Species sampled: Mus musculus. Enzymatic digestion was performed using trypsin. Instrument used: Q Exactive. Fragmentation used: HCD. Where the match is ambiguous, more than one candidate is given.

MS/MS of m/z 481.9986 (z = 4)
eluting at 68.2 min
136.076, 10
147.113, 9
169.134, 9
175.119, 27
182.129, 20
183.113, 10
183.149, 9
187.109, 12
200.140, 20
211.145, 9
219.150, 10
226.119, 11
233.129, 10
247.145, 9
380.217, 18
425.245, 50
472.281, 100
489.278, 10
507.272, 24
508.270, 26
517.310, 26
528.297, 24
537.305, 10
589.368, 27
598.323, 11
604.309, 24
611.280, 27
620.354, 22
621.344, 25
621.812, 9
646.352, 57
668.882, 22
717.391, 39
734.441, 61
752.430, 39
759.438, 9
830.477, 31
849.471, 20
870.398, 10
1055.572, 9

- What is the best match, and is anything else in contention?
  SC(cam)FGHPLAPQALEDVKR
How sure: 0.99

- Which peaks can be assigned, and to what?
  175.119,y_1
517.310,y_4
646.352,y_5
759.438,y_6
380.217,y_6²⁺
830.477,y_7
1055.572,y_9
528.297,y_9²⁺
620.354,y_11²⁺
668.882,y_12²⁺
870.398,b_8

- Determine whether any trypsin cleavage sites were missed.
  The chain stayed uncut after K16, which makes 1.

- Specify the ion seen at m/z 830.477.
  Ion: y_7. m/z: 830.477. Corresponds to the last 7 residues (ALEDVKR), charge 1+.

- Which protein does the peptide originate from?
  Mitochondrial Rho GTPase 2 (Rhot2, Q8JZN7), residues 215 to 231; the same sequence is also encoded elsewhere (other genes: 1).

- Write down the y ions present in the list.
  y1, y4, y5, y6, y7, y9, y11 and y12.